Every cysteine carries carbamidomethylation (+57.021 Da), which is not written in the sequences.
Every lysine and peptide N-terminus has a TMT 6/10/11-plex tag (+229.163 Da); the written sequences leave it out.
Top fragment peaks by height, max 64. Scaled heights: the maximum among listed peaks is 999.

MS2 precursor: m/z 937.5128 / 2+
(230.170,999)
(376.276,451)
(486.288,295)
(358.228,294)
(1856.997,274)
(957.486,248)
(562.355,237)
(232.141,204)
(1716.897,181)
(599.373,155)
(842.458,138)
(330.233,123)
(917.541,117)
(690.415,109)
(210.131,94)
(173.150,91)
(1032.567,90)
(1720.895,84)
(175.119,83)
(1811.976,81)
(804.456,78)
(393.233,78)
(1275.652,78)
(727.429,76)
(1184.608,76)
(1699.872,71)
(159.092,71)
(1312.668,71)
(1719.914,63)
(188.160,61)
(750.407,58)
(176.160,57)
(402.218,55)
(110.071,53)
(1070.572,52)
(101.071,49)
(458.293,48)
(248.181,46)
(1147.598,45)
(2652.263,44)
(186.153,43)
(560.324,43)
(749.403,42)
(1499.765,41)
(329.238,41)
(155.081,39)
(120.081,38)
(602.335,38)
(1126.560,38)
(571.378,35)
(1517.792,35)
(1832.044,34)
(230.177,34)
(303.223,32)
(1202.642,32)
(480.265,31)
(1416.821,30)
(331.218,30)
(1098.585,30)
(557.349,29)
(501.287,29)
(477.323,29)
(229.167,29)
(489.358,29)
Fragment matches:
- 376.276: y1
- 562.355: y2
- 690.415: y3
- 804.456: y4
- 917.541: y5
- 1032.567: y6
- 1147.598: y7
- 1275.652: y8
- 358.228: b1
- 486.288: b2
- 599.373: b3
- 727.429: b4
- 842.458: b5
- 957.486: b6
- 1070.572: b7
- 1184.608: b8
- 1312.668: b9
- 1499.765: y10-NH3
- 330.233: a1
- 458.293: a2
- 571.378: a3
- 101.071: Q immonium
- 159.092: W immonium
- 230.170: whole tag
Ranking:
- QQIQN[Deamidated]DLNQWK - 0.99
Chemical formula: C77[13C]8H134N20[15N]2O25
Monoisotopic mass: 1873.0100 Da
Precursor mass error: +0.6 ppm
Share of listed intensity explained: 62%
Bond coverage: 10 of 10
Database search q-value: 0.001
From protein: Desmoplakin (DSP, P15924)
Organism: Homo sapiens
Observed mass: 1873.011 Da

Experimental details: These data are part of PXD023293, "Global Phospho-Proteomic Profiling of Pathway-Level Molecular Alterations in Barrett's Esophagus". Sample origin: Homo sapiens. Sample conditions: material: esophageal biopsy; multiplexed: Barrett's esophagus, paired adjacent normal and non-Barrett's control biopsies. The peptides come from proteins digested with trypsin. Spectrometer: Q Exactive HF-X. The software merged each recognised isotope cluster into one peak at charge 1.